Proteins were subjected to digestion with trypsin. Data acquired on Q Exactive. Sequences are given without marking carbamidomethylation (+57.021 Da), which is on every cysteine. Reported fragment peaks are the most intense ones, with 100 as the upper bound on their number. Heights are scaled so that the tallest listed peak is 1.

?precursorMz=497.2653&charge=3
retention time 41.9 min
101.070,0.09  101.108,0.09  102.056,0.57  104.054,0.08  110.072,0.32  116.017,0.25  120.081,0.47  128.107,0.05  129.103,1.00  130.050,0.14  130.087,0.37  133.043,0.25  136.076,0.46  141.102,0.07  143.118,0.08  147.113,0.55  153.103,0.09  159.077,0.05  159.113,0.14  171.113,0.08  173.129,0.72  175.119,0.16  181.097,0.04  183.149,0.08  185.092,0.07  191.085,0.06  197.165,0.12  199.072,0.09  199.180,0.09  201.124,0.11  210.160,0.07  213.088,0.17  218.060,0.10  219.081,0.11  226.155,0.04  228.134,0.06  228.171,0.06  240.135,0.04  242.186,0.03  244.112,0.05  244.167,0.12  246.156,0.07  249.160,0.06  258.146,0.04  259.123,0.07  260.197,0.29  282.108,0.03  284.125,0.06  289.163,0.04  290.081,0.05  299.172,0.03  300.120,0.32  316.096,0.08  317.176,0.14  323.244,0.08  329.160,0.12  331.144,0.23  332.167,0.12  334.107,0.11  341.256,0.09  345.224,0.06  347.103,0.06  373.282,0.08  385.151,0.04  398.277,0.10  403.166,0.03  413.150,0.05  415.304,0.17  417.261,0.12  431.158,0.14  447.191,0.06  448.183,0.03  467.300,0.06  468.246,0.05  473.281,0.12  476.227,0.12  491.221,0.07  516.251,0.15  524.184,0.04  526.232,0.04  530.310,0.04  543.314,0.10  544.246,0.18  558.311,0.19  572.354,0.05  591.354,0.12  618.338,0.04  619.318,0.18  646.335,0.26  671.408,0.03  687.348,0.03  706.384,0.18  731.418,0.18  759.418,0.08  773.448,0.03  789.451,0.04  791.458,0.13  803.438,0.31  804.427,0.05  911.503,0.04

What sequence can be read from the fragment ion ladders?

The neutral mass calculated from the precursor m/z 497.2653 and charge 3+ is 1488.774 Da.

Take water plus a proton (19.018) as the start and read the y series from the C-terminus:
y1 147.113: +128.095 = K
y2 260.197: +113.084 = L/I
y3 373.282: +113.085 = L/I
y5 591.354: +218.072 = a mass that would fit A + M(+15.99), or M + S
y6 706.384: +115.030 = D
y7 803.438: +97.054 = P
Beyond the last y ion, up to the whole peptide (MH+): 686.34 = an unread stretch

Take a proton (1.007) as the start and read the b series from the N-terminus:
b2 228.171: +227.164 = a mass that would fit K + V
b3 341.256: +113.085 = L/I
b4 398.277: +57.021 = G
b5 558.311: +160.034 = C(+57.02)
b6 687.348: +129.037 = E

So far the sequence reads (227.164 Da)LGCEPD(218.072 Da)LLK, with masses in place of the unread parts. I and L are not distinguished.

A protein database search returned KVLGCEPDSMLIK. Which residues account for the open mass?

227.164 Da is KV, whose residues add up to 227.163.
218.072 Da is SM, whose residues add up to 218.073.
Total: 1488.768 Da calculated, 1488.774 Da from the precursor.

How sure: confident, 99%
Ions assigned: y1 147.113 | y2 260.197 | y3 373.282 | y5 591.354 | y6 706.384 | y7 803.438 | b2 228.171 | b3 341.256 | b4 398.277 | b5 558.311 | b6 687.348 | y1-H2O 129.103 | y1-NH3 130.087 | y2-H2O 242.186 | b2-H2O 210.160 | b3-H2O 323.244 | a1 101.108 | a5 530.310 | internal PDS-H2O 282.108 | internal PDS 300.120 | internal DSM-H2O 316.096 | internal LGC 331.144 | internal SML 332.167 | internal DSM 334.107 | internal GCE 347.103 | internal PDSM 431.158 | internal DSML 447.191 | internal PDSML 544.246 | imm(E) 102.056 | imm(M) 104.054 | imm(C(cam)) 133.043